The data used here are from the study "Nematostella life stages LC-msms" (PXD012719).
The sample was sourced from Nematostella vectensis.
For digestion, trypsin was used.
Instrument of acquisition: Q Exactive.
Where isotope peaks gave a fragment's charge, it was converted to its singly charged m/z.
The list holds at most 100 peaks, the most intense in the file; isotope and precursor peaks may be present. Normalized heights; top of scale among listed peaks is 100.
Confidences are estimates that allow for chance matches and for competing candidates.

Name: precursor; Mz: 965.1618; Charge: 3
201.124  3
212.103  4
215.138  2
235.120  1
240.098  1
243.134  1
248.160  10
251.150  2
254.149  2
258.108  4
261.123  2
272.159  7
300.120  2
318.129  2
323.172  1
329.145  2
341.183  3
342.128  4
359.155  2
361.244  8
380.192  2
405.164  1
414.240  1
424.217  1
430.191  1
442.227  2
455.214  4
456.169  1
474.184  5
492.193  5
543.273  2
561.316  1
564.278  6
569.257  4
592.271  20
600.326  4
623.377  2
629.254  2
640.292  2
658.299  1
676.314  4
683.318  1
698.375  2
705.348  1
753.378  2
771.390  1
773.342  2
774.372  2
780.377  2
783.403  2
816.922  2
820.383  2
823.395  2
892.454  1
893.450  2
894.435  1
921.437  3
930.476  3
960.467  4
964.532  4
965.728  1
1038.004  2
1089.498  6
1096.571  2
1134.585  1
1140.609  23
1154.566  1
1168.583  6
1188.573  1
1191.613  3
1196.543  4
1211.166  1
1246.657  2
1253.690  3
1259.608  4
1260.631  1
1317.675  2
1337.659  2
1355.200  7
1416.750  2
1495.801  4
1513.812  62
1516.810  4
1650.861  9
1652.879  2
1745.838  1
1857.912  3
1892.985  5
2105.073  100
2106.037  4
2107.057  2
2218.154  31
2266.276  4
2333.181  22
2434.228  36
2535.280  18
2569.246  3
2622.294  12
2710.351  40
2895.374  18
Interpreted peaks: y2 +TK at 248.160; y3 +I at 361.244; y5 +YV at 623.377; y6 +C[Carbamidomethyl] at 783.403; y7 +F at 930.476; y9 +PL at 1140.609; y10 +L at 1253.690; y11 +Y at 1416.750; y12 +P at 1513.812; y13 +H at 1650.861; y15 +EL at 1892.985; y17 +PD at 2105.073; y18 +I at 2218.154; y19 +D at 2333.181; y20 +T at 2434.228; y21 +T at 2535.280; y22 +S at 2622.294; b3 +AIS at 272.159; b7 at 676.314; y12-H2O at 1495.801; y13-H2O++ at 816.922; b3-H2O at 254.149; b4-H2O at 341.183; b5-H2O at 442.227; b6-H2O at 543.273; b7-H2O at 658.299; b8-H2O at 771.390; internal IS at 201.124; internal IT at 215.138; internal HP at 235.120; internal EL at 243.134; internal LH at 251.150; internal PY at 261.123; internal TTD-H2O at 300.120; internal TTD at 318.129; internal PDE at 342.128; internal ELH at 380.192; internal IPDE at 455.214; internal PDELH at 592.271; internal PLFC[Carbamidomethyl]YV at 780.377
Best hit: AISSTTDIPDELHPYLPLFC[Carbamidomethyl]YVITK (99%)
Formula: C134H205N29O40S
Calculated mass: 2892.4619 Da
Precursor mass error: +0.6 ppm
Bonds covered: 17 of 24
Protein: Presequence protease, mitochondrial (NEMVEDRAFT_v1g88690, A7RPA0)
Taxon: Nematostella vectensis
Observed mass: 2892.464 Da